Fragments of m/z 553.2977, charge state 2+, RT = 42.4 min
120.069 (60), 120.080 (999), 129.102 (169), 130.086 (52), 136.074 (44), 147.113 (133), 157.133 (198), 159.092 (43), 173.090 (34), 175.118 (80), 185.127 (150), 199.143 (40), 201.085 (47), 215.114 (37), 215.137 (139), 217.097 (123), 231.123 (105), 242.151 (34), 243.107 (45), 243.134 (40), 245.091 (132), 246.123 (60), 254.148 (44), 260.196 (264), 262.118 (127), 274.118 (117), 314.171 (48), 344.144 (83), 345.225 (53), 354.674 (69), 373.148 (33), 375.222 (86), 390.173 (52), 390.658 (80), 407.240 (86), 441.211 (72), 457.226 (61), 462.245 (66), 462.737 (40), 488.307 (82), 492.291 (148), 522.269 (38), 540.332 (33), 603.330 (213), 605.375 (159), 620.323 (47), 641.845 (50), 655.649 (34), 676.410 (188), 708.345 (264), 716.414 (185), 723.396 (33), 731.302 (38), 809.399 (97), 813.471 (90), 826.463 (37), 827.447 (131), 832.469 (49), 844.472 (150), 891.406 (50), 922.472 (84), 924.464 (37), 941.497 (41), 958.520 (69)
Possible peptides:
1. FNQLDLDLK [very strong, 99%]
PTMs: none
Molecular formula: C50H80N12O16
Calculated mass: 1104.5815 Da
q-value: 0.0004
Observed mass: 1104.581 Da
Peak labels: 120.080 (imm. F), 260.196 (y2), 603.330 (y5), 716.414 (y6), 129.102 (y1-H2O), 844.472 (y7), 147.113 (y1), 245.091 (b2-NH3), 827.447 (y7-NH3), 262.118 (b2), 375.222 (y3), 344.144 (int. DLD), 488.307 (y4), 958.520 (y8), 457.226 (int. LDLD), 130.086 (y1-NH3), 390.173 (b3), 243.107 (int. NQ), 941.497 (y8-NH3), 215.114 (int. NQ-CO), 826.463 (y7-H2O), 242.151 (int. QL), 373.148 (b3-NH3)

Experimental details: The biological material was derived from Caenorhabditis elegans. Recorded for this sample: material: embryos; treatment: heat stress (26 °C); extract: GFP-Trap immunoprecipitation. Proteolysis was carried out with trypsin. Instrument used: Orbitrap Exploris 480. Fragmentation used: HCD.